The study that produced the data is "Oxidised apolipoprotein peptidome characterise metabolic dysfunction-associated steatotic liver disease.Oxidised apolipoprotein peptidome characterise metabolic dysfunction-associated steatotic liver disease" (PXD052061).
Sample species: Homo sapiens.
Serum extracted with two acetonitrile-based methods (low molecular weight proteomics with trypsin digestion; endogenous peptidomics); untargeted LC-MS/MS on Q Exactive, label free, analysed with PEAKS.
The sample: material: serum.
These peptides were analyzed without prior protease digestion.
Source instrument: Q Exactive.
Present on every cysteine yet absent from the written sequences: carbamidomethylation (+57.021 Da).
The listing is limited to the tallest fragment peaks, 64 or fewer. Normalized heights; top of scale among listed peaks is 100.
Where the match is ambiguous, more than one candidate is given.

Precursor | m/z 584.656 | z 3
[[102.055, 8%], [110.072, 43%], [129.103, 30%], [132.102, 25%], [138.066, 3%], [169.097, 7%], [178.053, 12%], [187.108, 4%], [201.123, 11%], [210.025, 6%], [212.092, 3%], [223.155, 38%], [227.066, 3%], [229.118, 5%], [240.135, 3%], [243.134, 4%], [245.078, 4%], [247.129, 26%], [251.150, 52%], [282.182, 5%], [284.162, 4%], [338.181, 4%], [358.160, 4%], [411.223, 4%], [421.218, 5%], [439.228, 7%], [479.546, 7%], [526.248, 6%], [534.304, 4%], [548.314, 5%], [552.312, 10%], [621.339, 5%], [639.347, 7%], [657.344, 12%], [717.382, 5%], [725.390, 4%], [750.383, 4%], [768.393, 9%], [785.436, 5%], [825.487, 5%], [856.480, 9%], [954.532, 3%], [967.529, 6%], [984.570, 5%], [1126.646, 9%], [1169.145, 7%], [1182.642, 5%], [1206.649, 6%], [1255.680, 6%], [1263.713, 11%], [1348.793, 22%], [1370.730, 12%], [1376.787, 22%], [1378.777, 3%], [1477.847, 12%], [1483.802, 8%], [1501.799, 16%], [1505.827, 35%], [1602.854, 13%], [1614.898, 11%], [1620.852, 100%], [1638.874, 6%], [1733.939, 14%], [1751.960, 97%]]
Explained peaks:
* 1620.852 = b15
* 1751.960 = parent
* 251.150 = b2
* 110.072 = imm H
* 223.155 = a2
* 1505.827 = b14
* 247.129 = y2
* 132.102 = y1
* 1348.793 = a13
* 1376.787 = b13
* 1501.799 = y14
* 1602.854 = b15-H2O
* 657.344 = y6
* 1614.898 = y15
* 1263.713 = b12
* 201.123 = int. LS
* 552.312 = b5
* 768.393 = b7
* 856.480 = y8
* 1483.802 = y14-H2O
* 102.055 = imm E
* 169.097 = int. PA
* 439.228 = b4
* 639.347 = b6
* 526.248 = int. PALED
* 967.529 = b9
* 1182.642 = y11-H2O
* 229.118 = y2-H2O
* 785.436 = y7
* 421.218 = b4-H2O
* 621.339 = b6-H2O
* 282.182 = int. PAL
* 984.570 = y9
* 548.314 = b10^2+
* 243.134 = int. LE
* 411.223 = int. PALE
* 534.304 = b5-H2O
* 358.160 = y3-H2O
* 245.078 = int. ED
* 338.181 = b3
* 750.383 = b7-H2O
* 227.066 = int. ED-H2O
Proposed peptide: HLSTLSEKAKPALEDL 0.99
Modifications: none
Elemental formula: C77H130N20O26
Monoisotopic mass: 1750.9465 Da
Bonds covered: 14 of 15
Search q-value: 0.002
Source protein: Apolipoprotein A-I (APOA1, P02647)
Species: Homo sapiens
Order taken from the database: P11-A12